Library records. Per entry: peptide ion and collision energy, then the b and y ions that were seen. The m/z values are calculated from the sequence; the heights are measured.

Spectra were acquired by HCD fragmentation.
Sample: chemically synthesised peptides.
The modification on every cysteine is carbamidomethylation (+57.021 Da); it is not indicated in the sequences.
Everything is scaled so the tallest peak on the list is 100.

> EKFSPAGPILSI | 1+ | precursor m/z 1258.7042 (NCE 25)
332.218 2 y3
405.213 1 b3
492.245 4 b4
542.355 11 y5
589.298 3 b5
599.376 13 y6
660.335 21 b6
717.357 23 b7
767.466 100 y8
814.409 2 b8
854.498 32 y9
927.493 37 b9
1001.567 10 y10
1040.578 63 b10
1127.609 32 b11
1129.662 5 y11

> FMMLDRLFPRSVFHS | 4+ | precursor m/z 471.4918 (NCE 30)
106.050 4 y1
243.109 7 y2
279.116 7 b2
390.177 1 y3
415.219 2 y7 2+
415.900 5 y10 3+
454.242 2 y11 3+
491.937 10 y12 3+
535.617 100 y13 3+
545.296 1 y9 2+
579.297 78 y14 3+
623.346 3 y10 2+
737.402 3 y12 2+
747.391 44 b12 2+
802.922 2 y13 2+
820.926 1 b13 2+
829.432 1 y7

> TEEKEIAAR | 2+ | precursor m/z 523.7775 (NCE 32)
175.119 1 y1
231.098 100 b2
280.164 1 y5 2+
408.732 2 y7 2+
816.457 75 y7
945.500 8 y8

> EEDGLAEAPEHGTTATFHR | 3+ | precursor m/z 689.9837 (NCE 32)
175.119 18 y1
259.092 15 b2
514.257 34 y9 2+
627.305 72 y11 2+
662.823 74 y12 2+
727.345 20 y13 2+
732.379 11 y6
762.863 100 y14 2+
819.405 14 y15 2+
847.916 17 y16 2+
890.448 44 y8
905.429 31 y17 2+
1027.507 20 y9
1253.602 22 y11

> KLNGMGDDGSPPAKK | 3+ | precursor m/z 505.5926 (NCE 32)
147.113 8 y1
222.152 1 y4 2+
242.186 4 b2
270.679 56 y5 2+
275.208 6 y2
301.160 1 b6 2+
314.195 4 y6 2+
342.706 3 y7 2+
346.245 3 y3
356.229 5 b3
358.673 1 b7 2+
400.219 4 y8 2+
413.251 6 b4
416.187 4 b8 2+
443.298 41 y4
444.698 1 b9 2+
486.243 2 y10 2+
488.214 2 b10 2+
540.350 100 y5
544.291 10 b5
551.763 2 y11 2+
580.274 2 y12 2+
601.313 5 b6
627.382 8 y6
637.296 5 y13 2+
684.404 11 y7
684.832 2 b14 2+
693.838 4 y14 2+
716.340 15 b7
799.431 5 y8
831.367 9 b8
888.388 21 b9
914.458 1 y9
971.479 5 y10
975.420 10 b10
1159.541 1 y12

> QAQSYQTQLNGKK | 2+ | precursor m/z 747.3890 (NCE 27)
200.103 21 b2
328.162 23 b3
332.229 28 y3
446.272 31 y4
647.841 31 y11 2+
683.360 98 y12 2+
788.462 33 y7
916.521 100 y8
1079.584 37 y9
1166.616 84 y10

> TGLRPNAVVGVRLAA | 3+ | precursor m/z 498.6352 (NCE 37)
159.076 6 b2
161.092 2 y2
263.161 1 b5 2+
272.160 3 b3
320.182 8 b6 2+
355.701 16 b7 2+
405.235 2 b8 2+
428.262 10 b4
430.277 5 y4
529.346 9 y5
586.367 98 y6
610.865 3 b12 2+
611.873 4 y12 2+
639.357 24 b6
667.407 1 b13 2+
668.415 10 y13 2+
685.436 100 y7
696.925 12 y14 2+
710.394 74 b7
809.463 23 b8
855.541 1 y9
1066.637 1 y11

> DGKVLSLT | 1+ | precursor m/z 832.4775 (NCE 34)
120.066 1 y1
173.056 2 b2
233.150 3 y2
301.151 46 b3
320.182 1 y3
400.219 100 b4
433.266 1 y4
513.303 43 b5
532.334 1 y5
600.335 20 b6
713.419 12 b7
717.451 1 y7

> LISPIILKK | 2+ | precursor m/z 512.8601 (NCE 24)
147.113 4 y1
227.175 61 b2
275.208 3 y2
307.734 1 y5 2+
314.207 20 b3
356.260 6 y6 2+
388.292 2 y3
399.776 67 y7 2+
411.260 2 b4
439.807 1 b8 2+
456.318 9 y8 2+
501.376 3 y4
524.344 4 b5
614.460 1 y5
637.428 2 b6
711.513 27 y6
750.512 1 b7
798.545 100 y7
878.607 1 b8
911.629 5 y8

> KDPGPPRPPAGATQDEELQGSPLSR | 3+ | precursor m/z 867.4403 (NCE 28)
175.119 5 y1
244.129 32 b2
262.151 3 y2
398.203 4 b4
472.288 11 y4
559.320 5 y5
571.309 2 b12 2+
616.341 36 y6
685.862 4 b14 2+
730.355 2 y13 2+
743.376 13 b15 2+
744.400 25 y7
807.897 10 b16 2+
857.484 15 y8
872.418 11 b17 2+
926.955 4 y18 2+
928.961 9 b18 2+
986.527 8 y9
992.990 7 b19 2+
1021.500 3 b20 2+
1053.532 5 y20 2+
1065.016 3 b21 2+
1102.059 11 y21 2+
1115.569 10 y10
1130.569 12 y22 2+
1170.085 4 b23 2+
1179.096 100 y23 2+
1230.596 5 y11
1236.609 6 y24 2+

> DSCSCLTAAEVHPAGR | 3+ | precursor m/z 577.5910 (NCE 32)
175.119 13 y1
203.066 14 b2
232.140 3 y2
269.148 8 y5 2+
318.682 7 y6 2+
363.097 13 b3
383.204 7 y7 2+
400.230 100 y4
418.722 24 y8 2+
450.129 3 b4
454.241 30 y9 2+
504.765 50 y10 2+
537.289 49 y5
561.307 32 y11 2+
636.358 27 y6
641.322 29 y12 2+
684.838 23 y13 2+
764.853 5 y14 2+
765.400 31 y7
808.369 5 y15 2+
836.437 40 y8
907.474 33 y9
1008.522 39 y10
1121.606 11 y11

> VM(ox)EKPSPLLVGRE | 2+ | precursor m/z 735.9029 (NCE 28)
148.060 1 y1
247.111 16 b2
304.162 1 y2
361.183 9 y3
376.154 21 b3
392.240 1 y7 2+
460.251 5 y4
484.282 2 y9 2+
504.249 7 b4
548.330 12 y10 2+
573.336 3 y5
601.301 1 b5
612.851 7 y11 2+
662.376 4 b12 2+
686.369 14 y12 2+
688.333 3 b6
783.472 9 y7
870.504 4 y8
898.470 1 b8
967.557 100 y9
1011.554 2 b9
1095.652 5 y10
1110.623 3 b10
1224.695 10 y11